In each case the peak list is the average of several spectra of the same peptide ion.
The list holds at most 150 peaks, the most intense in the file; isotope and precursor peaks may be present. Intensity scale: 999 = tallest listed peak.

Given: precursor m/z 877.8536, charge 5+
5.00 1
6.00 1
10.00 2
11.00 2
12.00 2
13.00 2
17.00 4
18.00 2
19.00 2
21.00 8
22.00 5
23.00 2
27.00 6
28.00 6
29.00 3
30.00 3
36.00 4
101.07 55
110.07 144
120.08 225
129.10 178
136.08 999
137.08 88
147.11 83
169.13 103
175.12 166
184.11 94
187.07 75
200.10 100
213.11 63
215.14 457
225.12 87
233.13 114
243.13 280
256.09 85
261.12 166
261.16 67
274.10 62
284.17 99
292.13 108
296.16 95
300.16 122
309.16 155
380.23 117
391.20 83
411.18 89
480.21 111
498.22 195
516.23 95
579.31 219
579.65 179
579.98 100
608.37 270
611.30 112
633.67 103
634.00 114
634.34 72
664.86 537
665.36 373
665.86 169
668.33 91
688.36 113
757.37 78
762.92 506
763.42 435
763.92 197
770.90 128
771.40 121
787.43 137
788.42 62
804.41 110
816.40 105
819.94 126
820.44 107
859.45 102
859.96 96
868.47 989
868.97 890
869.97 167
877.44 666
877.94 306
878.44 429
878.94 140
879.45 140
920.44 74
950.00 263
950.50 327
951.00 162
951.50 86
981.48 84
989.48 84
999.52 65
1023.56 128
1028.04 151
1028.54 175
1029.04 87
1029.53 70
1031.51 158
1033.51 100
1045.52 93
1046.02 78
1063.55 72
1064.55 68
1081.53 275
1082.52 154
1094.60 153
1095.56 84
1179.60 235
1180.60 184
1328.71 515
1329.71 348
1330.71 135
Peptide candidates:
* EIADSIGAYLFVDM[+15.9949]AHVAGLVAAGVYPNPVPHAHVVTTTTHK, probability 0.99
Calculated monoisotopic mass: 4384.2314 Da | Intensity explained: 72%
Annotation: 147.11: y(1)+, 284.17: y(2)+, 688.36: y(6)+, 787.43: y(7)+, 1023.56: y(9)+, 1094.60: y(10)+, 1328.71: y(12)+, 664.86: y(12)++, 762.92: y(14)++, 819.94: y(15)++, 868.47: y(16)++, 579.31: y(16)+++, 950.00: y(17)++, 633.67: y(17)+++, 1028.04: y(19)++, 243.13: b(2)+, 516.23: b(5)+, 757.37: b(8)+, 920.44: b(9)+, 1033.51: b(10)+, 1045.52: b(20)++, 129.10: y(1)-H2O+, 184.11: y(3)-H2O++, 225.12: b(2)-H2O+, 411.18: b(4)-H2O+, 498.22: b(5)-H2O+, 611.30: b(6)-H2O+, 668.33: b(7)-H2O+, 215.14: a(2)+, 187.07: int. AD, 200.10: int. AAG, 233.13: int. YP-CO, 256.09: int. ADS-H2O, 261.12: int. YP, 261.16: int. LF, 274.10: int. ADS, 292.13: int. GAY, 300.16: int. IAD, 309.16: int. PNP, 391.20: int. AGVY, 110.07: H immonium, 120.08: F immonium, 136.08: Y immonium, 137.08: Y immonium isotope, 579.65: y(16)+++ isotope, 579.98: y(16)+++ 2nd isotope, 634.00: y(17)+++ isotope, 634.34: y(17)+++ 2nd isotope, 665.36: y(12)++ isotope, 665.86: y(12)++ 2nd isotope, 763.42: y(14)++ isotope, 763.92: y(14)++ 2nd isotope, 788.42: y(7)+ isotope, 820.44: y(15)++ isotope, 868.97: y(16)++ isotope, 950.50: y(17)++ isotope, 951.00: y(17)++ 2nd isotope, 951.50: y(17)++ 3rd isotope, 1028.54: y(19)++ isotope, 1029.04: y(19)++ 2nd isotope, 1029.53: y(19)++ 3rd isotope, 1046.02: b(20)++ isotope, 1329.71: y(12)+ isotope, 1330.71: y(12)+ 2nd isotope

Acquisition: Sampled organism(s): Escherichia coli. Fragmented by HCD.